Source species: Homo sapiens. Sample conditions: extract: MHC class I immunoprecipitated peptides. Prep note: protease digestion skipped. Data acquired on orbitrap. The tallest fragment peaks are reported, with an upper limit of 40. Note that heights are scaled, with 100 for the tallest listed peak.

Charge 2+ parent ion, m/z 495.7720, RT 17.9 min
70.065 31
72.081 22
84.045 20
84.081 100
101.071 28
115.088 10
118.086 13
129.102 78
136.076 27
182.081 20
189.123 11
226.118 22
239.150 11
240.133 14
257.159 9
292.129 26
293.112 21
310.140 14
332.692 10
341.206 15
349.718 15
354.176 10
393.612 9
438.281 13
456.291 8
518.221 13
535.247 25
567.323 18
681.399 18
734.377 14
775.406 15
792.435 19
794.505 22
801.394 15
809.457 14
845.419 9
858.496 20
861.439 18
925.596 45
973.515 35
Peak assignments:
  84.081 Imm-K-NH3
  70.065 Imm-P
  101.071 Imm-Q
  136.076 Imm-Y
  292.129 y2-H2O
  535.247 y4
  293.112 y2-NH3
  84.045 Imm-Q-NH3
  182.081 y1
  792.435 b7-NH3
  681.399 b6
  341.206 b6²⁺
  734.377 y6
  809.457 b7
  310.140 y2
  240.133 b2-NH3
  518.221 y4-NH3
  438.281 b4-H2O
  239.150 b2-H2O
  354.176 int. PQQ
  332.692 b6-NH3²⁺
  845.419 y7-NH3
  257.159 b2
  456.291 b4
Interpretation: KQKAPQQY (near certain)
Mods: none | Elemental formula: C44H71N13O13 | Calculated mass: 989.5294 Da | Explained intensity: 57% | Cleavages seen: 4 of 7 | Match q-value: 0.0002 | Taxon: Homo sapiens | Neutral mass: 989.529 Da